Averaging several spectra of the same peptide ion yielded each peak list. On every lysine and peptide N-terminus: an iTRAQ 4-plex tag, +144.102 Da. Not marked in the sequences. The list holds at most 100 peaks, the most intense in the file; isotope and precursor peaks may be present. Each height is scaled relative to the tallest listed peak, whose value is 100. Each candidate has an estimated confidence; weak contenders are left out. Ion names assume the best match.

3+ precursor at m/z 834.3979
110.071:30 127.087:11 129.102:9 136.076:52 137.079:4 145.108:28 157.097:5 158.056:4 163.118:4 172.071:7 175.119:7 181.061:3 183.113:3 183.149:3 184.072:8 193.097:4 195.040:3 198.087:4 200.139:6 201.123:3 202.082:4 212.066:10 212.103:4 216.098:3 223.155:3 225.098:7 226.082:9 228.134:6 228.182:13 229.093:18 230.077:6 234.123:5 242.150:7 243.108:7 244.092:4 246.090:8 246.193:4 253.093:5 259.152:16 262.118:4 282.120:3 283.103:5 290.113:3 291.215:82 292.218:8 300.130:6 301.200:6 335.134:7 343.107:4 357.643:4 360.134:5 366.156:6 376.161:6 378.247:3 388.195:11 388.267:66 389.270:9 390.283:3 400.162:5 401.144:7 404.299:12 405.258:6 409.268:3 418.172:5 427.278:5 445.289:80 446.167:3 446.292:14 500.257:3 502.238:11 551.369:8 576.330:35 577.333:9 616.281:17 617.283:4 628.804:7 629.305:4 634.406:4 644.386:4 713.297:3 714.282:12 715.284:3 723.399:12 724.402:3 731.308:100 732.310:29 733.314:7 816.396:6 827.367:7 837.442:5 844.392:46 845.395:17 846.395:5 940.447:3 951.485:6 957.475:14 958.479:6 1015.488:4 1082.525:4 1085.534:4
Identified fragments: 291.215 y1+ +K, 388.267 y2+ +P, 445.289 y3+ +G, 576.330 y4+ +M, 723.399 y5+ +F, 837.442 y6+ +N, 951.485 y7+ +N, 1082.525 y8+ +M, 259.152 b1+ +N, 388.195 b2+ +E, 502.238 b3+ +N, 616.281 b4+ +N, 731.308 b5+ +D, 844.392 b6+ +L, 957.475 b7+ +L, 1085.534 b8+ +Q, 427.278 y3-H2O+, 713.297 b5-H2O+, 714.282 b5-NH3+, 827.367 b6-NH3+, 940.447 b7-NH3+, 816.396 a6+, 172.071 int NG, 202.082 int ND-CO, 216.098 int EN-CO, 226.082 int EN-H2O, 229.093 int NN, 230.077 int ND, 234.123 int NF-CO, 242.150 int LQ, 243.108 int QN, 244.092 int EN, 246.090 int MN, 262.118 int NF, 300.130 int QNG, 335.134 int NGY, 360.134 int MNN, 376.161 int NNF, 136.076 imm. Y, 145.108 intact tag, 137.079 imm. Y M+1, 292.218 y1+ M+1, 389.270 y2+ M+1, 446.292 y3+ M+1, 577.333 y4+ M+1, 617.283 b4+ M+1, 715.284 b5-NH3+ M+1, 724.402 y5+ M+1, 732.310 b5+ M+1, 733.314 b5+ M+2, 845.395 b6+ M+1, 846.395 b6+ M+2, 958.479 b7+ M+1
Best hit: NENNDLLQNGYMNNFMGPK
Reliability: 99%
Molecular formula: C101[13C]6H165N29[15N]2O34S2
Theoretical neutral mass: 2500.1719 Da
Matched intensity: 76%
Bonds covered: 16 of 18
Order not shown by the fragments: N9-Y11

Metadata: The sample originates from Plasmodium falciparum. Spectra were acquired by HCD fragmentation.